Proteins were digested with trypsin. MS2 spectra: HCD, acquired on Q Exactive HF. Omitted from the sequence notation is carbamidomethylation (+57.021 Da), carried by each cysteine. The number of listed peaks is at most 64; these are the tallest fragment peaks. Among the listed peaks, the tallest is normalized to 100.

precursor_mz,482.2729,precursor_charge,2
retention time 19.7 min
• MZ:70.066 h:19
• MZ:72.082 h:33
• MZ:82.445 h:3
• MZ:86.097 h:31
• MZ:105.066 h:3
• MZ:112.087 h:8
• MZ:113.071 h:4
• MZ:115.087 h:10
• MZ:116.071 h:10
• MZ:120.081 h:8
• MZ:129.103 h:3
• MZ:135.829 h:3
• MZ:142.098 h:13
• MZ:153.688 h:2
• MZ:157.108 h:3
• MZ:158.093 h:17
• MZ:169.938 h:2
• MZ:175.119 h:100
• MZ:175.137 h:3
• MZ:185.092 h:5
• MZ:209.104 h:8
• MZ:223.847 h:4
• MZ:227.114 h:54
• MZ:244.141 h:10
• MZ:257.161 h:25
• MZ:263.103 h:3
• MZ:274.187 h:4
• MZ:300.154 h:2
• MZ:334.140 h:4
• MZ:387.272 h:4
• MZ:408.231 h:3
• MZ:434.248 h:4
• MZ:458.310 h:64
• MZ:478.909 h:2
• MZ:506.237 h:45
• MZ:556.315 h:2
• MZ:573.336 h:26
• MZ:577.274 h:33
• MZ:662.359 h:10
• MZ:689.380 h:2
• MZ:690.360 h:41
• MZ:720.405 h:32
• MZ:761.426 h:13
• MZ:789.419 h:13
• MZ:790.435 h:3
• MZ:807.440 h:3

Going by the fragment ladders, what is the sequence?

Precursor m/z 482.2729 at 2+ works out to 962.531 Da neutral mass.

Reading from the C-terminal end, the y series starts at water plus a proton (19.018):
y1 175.119: +156.101 = R
y2 274.187: +99.068 = V
y3 387.272: +113.085 = L/I
y4 458.310: +71.038 = A
y5 573.336: +115.026 = D
y6 720.405: +147.069 = F
MH+ - last y ion: 243.13 = perhaps D + K, or R + S (order unknown)

b ions in order from the N-terminus, measured from a proton (1.007):
b2 244.141: +243.134 = perhaps D + K, or R + S (order unknown)
b4 506.237: +262.096 = perhaps D + F, or M + M (order unknown)
b5 577.274: +71.037 = A
b6 690.360: +113.086 = L/I
b7 789.419: +99.059 = V
Between the last b ion and the whole peptide (MH+ - H2O): 156.11 = R

Result: [243.134]FDALVR, incomplete where a mass is shown. I and L are not distinguished.

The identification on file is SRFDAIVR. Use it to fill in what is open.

243.134: SR, 243.133 by calculation
Calculated mass 962.530 Da; observed 962.531 Da.

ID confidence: 99%
Assignments: 72.082 (imm V) | 86.097 (imm L/I) | 112.087 (imm R-17) | 120.081 (imm F) | 157.108 (y(1)-18) | 158.093 (y(1)-17) | 175.119 (y(1)) | 227.114 (b(2)-17) | 244.141 (b(2)) | 257.161 (y(2)-17) | 263.103 (int(FD)) | 274.187 (y(2)) | 300.154 (int(DAI)) | 334.140 (int(FDA)) | 387.272 (y(3)) | 458.310 (y(4)) | 506.237 (b(4)) | 556.315 (y(5)-17) | 573.336 (y(5)) | 577.274 (b(5)) | 662.359 (a(6)) | 690.360 (b(6)) | 720.405 (y(6)) | 789.419 (b(7))